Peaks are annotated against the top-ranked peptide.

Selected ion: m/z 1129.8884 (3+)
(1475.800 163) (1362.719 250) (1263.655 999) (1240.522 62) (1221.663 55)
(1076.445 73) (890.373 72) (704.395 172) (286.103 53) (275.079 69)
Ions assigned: 1263.655 = y11, 1362.719 = y12, 704.395 = y6, 1475.800 = y13, 1076.445 = b8, 890.373 = b7, 275.079 = b2
Call: NC[Carbamidomethyl]TQKEEWYSDTVTAVLVPAYIDSTEIVR
Confidence: 0.90
Bond coverage: 7 of 28 | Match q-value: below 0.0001 | Precursor neutral mass: 3386.643 Da | Residues whose order the peaks leave open: N1-C2, T3-E7, Y9-V16, P19-D23, S24-R29

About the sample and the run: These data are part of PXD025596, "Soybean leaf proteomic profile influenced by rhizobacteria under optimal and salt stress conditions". Origin (species): Glycine max. Leaf protein extracted with a plant total protein kit after methanol/acetone washes, tryptic digestion, shotgun LC-MS/MS on Orbitrap, Mascot search against soybean RefSeq. Sample conditions: material: leaf; setting: growth chamber, vermiculite; time: 28 days after planting. Proteolysis: trypsin. MS instrument: Q Exactive HF.